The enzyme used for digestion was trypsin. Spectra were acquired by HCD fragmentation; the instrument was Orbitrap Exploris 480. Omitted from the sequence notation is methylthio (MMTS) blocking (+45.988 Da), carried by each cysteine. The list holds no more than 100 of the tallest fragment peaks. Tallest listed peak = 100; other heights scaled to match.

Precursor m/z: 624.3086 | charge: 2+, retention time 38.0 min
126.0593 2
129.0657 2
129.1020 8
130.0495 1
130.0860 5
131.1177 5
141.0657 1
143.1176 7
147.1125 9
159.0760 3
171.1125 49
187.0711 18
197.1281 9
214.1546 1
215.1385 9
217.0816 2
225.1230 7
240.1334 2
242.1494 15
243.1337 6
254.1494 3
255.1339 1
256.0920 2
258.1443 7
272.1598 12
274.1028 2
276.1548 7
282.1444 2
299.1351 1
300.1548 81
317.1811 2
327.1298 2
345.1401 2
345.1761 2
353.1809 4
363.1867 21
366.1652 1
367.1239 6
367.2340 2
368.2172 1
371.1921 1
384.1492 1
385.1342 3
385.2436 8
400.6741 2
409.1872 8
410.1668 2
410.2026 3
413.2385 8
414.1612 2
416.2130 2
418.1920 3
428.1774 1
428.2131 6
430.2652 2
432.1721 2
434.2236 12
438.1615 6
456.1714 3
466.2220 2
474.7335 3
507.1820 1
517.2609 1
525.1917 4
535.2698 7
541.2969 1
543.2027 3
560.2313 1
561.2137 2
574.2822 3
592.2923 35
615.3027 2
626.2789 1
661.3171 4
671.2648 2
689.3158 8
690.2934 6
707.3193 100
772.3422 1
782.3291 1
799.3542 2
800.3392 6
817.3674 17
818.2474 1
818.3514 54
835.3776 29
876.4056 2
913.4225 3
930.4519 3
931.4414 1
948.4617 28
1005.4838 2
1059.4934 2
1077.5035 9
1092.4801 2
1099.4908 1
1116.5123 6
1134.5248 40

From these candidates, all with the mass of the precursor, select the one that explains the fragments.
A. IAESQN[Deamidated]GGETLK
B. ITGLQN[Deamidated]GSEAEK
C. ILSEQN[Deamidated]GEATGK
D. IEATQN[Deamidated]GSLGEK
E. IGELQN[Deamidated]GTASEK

E; IGELQN[Deamidated]GTASEK. How many b and y ions does each candidate match? 2 for A, 6 for B, 2 for C, 6 for D and 17 for E.

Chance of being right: 99%
Peak assignments: 129.1020 y(1)-H2O, 130.0860 y(1)-NH3, 141.0657 internal GT-H2O, 143.1176 a(2), 147.1125 y(1), 159.0760 internal GT, 171.1125 b(2), 187.0711 internal GE, 214.1546 internal LQ-CO, 215.1385 internal EL-CO, 217.0816 internal SE, 225.1230 internal EL-H2O, 242.1494 internal LQ, 243.1337 internal EL, 256.0920 internal N[Deamidated]GT-H2O, 258.1443 y(2)-H2O, 272.1598 a(3), 274.1028 internal N[Deamidated]GT, 276.1548 y(2), 282.1444 b(3)-H2O, 300.1548 b(3), 345.1401 internal N[Deamidated]GTA, 345.1761 y(3)-H2O, 353.1809 internal ELQ-H2O, 363.1867 y(3), 371.1921 internal ELQ, 385.2436 a(4), 409.1872 y(8)-H2O^2, 413.2385 b(4), 416.2130 y(4)-H2O, 418.1920 y(8)^2, 428.2131 internal GELQ, 434.2236 y(4), 466.2220 y(9)-NH3^2, 474.7335 y(9)^2, 517.2609 y(5)-H2O, 535.2698 y(5), 541.2969 b(5), 574.2822 y(6)-H2O, 592.2923 y(6), 615.3027 prec-H2O^2, 690.2934 y(7)-NH3, 707.3193 y(7), 817.3674 y(8)-H2O, 818.3514 y(8)-NH3, 835.3776 y(8), 930.4519 y(9)-H2O, 931.4414 y(9)-NH3, 948.4617 y(9), 1059.4934 y(10)-H2O, 1077.5035 y(10), 1116.5123 y(11)-H2O, 1134.5248 y(11)